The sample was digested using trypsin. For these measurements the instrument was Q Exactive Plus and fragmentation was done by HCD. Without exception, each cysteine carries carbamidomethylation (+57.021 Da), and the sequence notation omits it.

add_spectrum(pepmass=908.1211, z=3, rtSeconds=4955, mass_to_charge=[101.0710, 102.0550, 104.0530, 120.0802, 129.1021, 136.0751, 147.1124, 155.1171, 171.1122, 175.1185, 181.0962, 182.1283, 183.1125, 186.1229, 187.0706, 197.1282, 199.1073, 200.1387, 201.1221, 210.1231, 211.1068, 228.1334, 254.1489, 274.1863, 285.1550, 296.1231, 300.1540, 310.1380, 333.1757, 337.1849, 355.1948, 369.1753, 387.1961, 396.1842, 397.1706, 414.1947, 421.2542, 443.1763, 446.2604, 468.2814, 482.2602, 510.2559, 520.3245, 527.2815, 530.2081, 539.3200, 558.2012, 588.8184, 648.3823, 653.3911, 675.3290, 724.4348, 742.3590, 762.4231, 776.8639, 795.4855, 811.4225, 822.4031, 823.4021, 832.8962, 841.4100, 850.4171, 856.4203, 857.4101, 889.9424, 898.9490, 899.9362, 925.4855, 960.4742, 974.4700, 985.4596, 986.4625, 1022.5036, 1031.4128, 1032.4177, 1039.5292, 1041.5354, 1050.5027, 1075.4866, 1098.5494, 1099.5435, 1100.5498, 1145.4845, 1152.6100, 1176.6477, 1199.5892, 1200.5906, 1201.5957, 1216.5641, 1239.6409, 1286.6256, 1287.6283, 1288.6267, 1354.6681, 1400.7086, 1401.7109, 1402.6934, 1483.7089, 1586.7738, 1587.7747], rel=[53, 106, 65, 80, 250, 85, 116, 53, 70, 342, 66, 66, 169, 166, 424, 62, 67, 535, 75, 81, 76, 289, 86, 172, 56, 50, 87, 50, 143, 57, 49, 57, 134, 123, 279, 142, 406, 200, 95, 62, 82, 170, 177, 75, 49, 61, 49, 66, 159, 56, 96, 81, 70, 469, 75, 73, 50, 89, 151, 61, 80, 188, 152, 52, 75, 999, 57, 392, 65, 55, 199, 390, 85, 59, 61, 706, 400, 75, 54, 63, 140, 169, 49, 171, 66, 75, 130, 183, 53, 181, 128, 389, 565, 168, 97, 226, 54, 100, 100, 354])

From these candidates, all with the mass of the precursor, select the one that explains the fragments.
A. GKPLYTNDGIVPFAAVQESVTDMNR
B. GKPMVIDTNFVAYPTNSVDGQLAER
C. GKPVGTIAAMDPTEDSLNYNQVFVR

Answer: C

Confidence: very strong
Peak annotations: 101.0710 [imm Q] | 102.0550 [imm E] | 104.0530 [imm M] | 120.0802 [imm F] | 136.0751 [imm Y] | 175.1185 [y1] | 183.1125 [b4-NH3^2+] | 186.1229 [b2] | 254.1489 [int PVG] | 274.1863 [y2] | 355.1948 [int PVGT] | 421.2542 [y3] | 443.1763 [int DPTE] | 468.2814 [int PVGTI] | 520.3245 [y4] | 530.2081 [int PTEDS] | 539.3200 [int PVGTIA] | 648.3823 [y5] | 653.3911 [b7] | 724.4348 [b8] | 742.3590 [b15^2+] | 762.4231 [y6] | 776.8639 [b16-H2O^2+] | 832.8962 [y14-NH3^2+] | 841.4100 [y14^2+] | 925.4855 [y7] | 1022.5036 [y8-NH3] | 1039.5292 [y8] | 1041.5354 [b11] | 1152.6100 [y9] | 1216.5641 [b23-NH3^2+] | 1239.6409 [b13] | 1354.6681 [y11] | 1483.7089 [b15]
Another precursor seems to contribute: QVGEISTIYFNDIGEK, 2+, precursor 906.96. Ions: 147.1124 [y1] | 228.1334 [b2] | 285.1550 [b3] | 333.1757 [y3] | 414.1947 [b4] | 446.2604 [y4] | 527.2815 [b5] | 675.3290 [y6] | 985.4596 [y8] | 1098.5494 [y9] | 1199.5892 [y10] | 1286.6256 [y11]